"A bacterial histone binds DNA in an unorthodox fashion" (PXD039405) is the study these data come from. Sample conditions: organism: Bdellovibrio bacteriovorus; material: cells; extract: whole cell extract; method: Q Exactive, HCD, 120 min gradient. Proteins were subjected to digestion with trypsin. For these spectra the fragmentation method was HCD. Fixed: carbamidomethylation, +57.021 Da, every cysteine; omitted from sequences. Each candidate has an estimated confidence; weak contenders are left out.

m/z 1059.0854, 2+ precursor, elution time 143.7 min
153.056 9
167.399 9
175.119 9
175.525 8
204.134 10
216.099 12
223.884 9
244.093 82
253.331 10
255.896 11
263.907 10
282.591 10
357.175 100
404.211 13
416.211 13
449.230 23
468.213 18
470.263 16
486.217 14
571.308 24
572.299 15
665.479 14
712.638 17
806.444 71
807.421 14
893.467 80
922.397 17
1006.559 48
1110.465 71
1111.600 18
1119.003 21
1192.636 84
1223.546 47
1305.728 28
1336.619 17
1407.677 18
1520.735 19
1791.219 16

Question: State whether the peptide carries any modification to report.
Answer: No modification to report.

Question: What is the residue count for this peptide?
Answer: It contains 18 residues.

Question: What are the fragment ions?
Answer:
449.230 → y4+
806.444 → y7+
893.467 → y8+
1006.559 → y9+
1192.636 → y10+
1305.728 → y11+
244.093 → b2+
357.175 → b3+
470.263 → b4+
571.308 → b5+
1111.600 → b9+
216.099 → a2+

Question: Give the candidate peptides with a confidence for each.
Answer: NEIITQILWLSPLFSNTK, almost certain, 99%
Likely also present: ELQDIIAILGMDELSESDK/2 at m/z 1060.03, with b4+ 486.217, y8+ 922.397, y10+ 1110.465, y11+ 1223.546, y13+ 1407.677